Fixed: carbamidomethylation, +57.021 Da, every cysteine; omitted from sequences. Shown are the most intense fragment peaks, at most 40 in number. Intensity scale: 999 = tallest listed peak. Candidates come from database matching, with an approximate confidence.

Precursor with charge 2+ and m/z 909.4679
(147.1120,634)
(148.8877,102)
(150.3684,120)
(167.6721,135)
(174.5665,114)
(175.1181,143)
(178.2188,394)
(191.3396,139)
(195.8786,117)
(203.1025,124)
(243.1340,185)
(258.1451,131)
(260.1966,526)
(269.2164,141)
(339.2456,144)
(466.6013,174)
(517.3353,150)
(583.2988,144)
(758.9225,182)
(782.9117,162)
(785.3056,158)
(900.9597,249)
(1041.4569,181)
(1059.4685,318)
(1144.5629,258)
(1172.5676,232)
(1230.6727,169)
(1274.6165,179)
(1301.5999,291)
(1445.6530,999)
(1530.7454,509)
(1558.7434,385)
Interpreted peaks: 147.1120 [y1], 243.1340 [LE internal], 258.1451 [SGI internal], 260.1966 [y2], 517.3353 [y5], 758.9225 [y13(2+)], 900.9597 [precursor-NH3(2+)], 1041.4569 [b9-H2O], 1059.4685 [b9], 1144.5629 [a10], 1172.5676 [b10], 1301.5999 [b11], 1445.6530 [b13], 1530.7454 [a14], 1558.7434 [b14]
Candidate sequences:
* EGN(+0.98)DLLREMLESGIIK [probable]
Modified residues: deamidation on N3; Bonds covered: 7 of 15; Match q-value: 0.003; From protein: ATP synthase subunit beta (atpD, A5FLS1); Position in protein: 193-208; Organism: Flavobacterium johnsoniae

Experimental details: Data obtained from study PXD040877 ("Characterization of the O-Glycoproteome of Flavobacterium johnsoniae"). Species: Flavobacterium johnsoniae UW101. The protease used was trypsin. Instrument used: Orbitrap Fusion Lumos.